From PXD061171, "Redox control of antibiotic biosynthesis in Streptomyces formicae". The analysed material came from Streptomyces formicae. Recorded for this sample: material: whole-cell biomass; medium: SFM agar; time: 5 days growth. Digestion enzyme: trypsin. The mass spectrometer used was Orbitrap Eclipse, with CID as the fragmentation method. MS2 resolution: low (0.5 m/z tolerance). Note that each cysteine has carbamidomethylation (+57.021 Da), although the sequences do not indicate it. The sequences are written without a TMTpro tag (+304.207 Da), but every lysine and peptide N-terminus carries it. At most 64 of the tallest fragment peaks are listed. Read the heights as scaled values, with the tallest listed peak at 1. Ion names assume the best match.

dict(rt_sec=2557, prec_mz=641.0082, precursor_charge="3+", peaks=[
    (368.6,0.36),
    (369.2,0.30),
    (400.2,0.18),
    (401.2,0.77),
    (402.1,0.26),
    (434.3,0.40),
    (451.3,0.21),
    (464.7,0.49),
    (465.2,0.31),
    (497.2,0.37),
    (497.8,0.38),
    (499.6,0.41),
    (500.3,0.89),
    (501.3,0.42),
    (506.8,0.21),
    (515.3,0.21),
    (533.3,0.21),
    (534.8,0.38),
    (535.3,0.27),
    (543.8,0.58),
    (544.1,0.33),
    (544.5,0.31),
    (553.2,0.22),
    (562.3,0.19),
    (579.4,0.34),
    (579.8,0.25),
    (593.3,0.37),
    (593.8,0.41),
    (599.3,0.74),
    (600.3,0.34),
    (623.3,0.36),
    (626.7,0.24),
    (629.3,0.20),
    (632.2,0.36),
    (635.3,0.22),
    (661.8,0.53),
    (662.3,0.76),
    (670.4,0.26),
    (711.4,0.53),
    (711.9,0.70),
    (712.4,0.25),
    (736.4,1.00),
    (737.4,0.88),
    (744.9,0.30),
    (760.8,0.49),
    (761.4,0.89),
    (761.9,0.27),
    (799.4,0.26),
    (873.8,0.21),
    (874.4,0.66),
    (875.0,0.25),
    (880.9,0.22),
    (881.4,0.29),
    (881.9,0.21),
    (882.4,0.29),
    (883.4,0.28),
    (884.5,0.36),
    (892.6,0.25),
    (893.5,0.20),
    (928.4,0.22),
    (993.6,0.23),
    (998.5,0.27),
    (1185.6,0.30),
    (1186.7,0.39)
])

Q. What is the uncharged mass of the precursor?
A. It comes to 1920.003 Da, via (m/z − 1.00728) × 3.

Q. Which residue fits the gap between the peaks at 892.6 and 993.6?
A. Gap 101.0: threonine (T), residue mass 101.0.

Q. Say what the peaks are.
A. 401.2 = y3 | 500.3 = y4 | 599.3 = y5 | 736.4 = y6 | 892.6 = y8 | 993.6 = y9 | 497.2 = y9(2+) | 626.7 = y11(2+) | 744.9 = y13(2+) | 434.3 = b1 | 533.3 = b2 | 670.4 = b3 | 799.4 = b4 | 400.2 = b4(2+) | 928.4 = b5 | 464.7 = b5(2+) | 543.8 = b7(2+) | 1185.6 = b8 | 593.3 = b8(2+) | 662.3 = b9(2+) | 711.4 = b10(2+) | 761.4 = b11(2+) | 874.4 = b13(2+) | 515.3 = b2-H2O or b6(2+) | 635.3 = precursor-H2O(3+) | 402.1 = y3 13C | 600.3 = y5 13C

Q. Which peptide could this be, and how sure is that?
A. EVHEETGVHVVPER [secure, 99%]